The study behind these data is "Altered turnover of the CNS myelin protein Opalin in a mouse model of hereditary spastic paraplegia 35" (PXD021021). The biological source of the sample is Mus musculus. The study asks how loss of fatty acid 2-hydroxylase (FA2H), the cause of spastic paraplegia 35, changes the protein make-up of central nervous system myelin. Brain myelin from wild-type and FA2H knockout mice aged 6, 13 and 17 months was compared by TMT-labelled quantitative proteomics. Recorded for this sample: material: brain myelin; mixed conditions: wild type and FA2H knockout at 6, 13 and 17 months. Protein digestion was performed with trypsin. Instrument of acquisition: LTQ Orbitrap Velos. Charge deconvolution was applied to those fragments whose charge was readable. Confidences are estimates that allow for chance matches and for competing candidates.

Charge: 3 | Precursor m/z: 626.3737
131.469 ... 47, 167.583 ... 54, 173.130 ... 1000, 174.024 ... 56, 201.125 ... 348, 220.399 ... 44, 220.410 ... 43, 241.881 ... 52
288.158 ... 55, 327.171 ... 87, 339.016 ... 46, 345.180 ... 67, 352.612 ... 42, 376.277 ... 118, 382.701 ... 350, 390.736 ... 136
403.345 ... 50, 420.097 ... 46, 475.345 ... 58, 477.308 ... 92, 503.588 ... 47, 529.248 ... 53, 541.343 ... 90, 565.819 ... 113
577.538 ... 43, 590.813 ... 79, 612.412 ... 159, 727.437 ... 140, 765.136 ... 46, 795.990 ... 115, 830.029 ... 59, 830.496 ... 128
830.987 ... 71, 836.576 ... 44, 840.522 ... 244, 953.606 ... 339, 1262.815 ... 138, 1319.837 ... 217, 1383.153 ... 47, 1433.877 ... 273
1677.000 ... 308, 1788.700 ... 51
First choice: TVSGVNGPLVILDHVK(+229.16) (99%)
Elemental formula: C82[13C]4H146N21[15N]O24
Monoisotopic mass: 1876.0985 Da
Mass error: +0.4 ppm
Backbone bonds with an ion: 12 of 15
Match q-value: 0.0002
Protein: V-type proton ATPase subunit B, brain isoform (Atp6v1b2, P62814)
Protein positions: 49-64
Species: Mus musculus
Labelled peaks:
173.130	a2
201.125	b2
953.606	y6
1677.000	y14
1433.877	y11
840.522	y5
1319.837	y10
612.412	y3
727.437	y4
1262.815	y9
830.496	y14-NH3^2
376.277	y1
477.308	y6^2
327.171	b4-H2O
345.180	b4
475.345	y2
288.158	b3